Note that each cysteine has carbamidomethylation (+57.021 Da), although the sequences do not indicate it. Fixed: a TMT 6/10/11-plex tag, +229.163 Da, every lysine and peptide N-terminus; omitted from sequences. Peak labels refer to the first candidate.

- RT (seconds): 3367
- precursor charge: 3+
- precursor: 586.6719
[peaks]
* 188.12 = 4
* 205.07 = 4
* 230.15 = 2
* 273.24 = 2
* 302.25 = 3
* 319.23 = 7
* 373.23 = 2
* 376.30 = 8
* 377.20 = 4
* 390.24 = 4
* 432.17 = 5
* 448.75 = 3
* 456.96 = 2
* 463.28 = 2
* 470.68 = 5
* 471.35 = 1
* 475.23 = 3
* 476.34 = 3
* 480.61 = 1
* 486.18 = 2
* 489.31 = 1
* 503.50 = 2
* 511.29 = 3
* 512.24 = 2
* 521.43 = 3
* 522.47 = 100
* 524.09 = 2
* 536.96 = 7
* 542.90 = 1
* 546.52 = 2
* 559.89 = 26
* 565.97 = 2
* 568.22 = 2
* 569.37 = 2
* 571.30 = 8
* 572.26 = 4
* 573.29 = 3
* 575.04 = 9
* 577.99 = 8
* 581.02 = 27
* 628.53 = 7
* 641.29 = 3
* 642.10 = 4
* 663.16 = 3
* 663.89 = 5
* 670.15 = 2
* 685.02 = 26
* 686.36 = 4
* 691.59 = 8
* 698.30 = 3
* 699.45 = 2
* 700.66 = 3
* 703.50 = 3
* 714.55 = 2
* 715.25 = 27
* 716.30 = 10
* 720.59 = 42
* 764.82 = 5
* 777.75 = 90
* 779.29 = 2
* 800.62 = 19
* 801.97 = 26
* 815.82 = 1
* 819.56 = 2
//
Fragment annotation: y1 = 205.07, y2 = 319.23, y3 = 390.24, y6 = 715.25, y7²⁺ = 536.96, y10²⁺ = 691.59, b4 = 686.36, b5²⁺ = 522.47, b7²⁺ = 628.53, b8²⁺ = 685.02, b9²⁺ = 720.59, b10²⁺ = 777.75, precursor-H2O³⁺ = 581.02, y6+i = 716.30
Best candidate: M[Oxidation]PVIKPDIANW (prob. 99%)
Modified residues: oxidation on M1
Bond coverage: 7 of 10
From protein: Propionyl-CoA carboxylase alpha chain, mitochondrial (PCCA, P05165)
Residues: 549-559
Residues whose order the peaks leave open: P2-I4, P6-D7

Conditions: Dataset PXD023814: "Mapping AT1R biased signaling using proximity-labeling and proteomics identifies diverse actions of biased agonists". The material is from Homo sapiens. Sample details: material: cells (streptavidin-enriched proximity-labeled proteins); genotype: doxycycline-inducible AT1R-APEX overexpression; extract: biotin-streptavidin enrichment; method: TMT multiplexed labeling, Orbitrap. The peptides come from proteins digested with trypsin. Spectra were acquired by CID fragmentation. Fragments were measured at unit resolution, so match them within 0.5 m/z.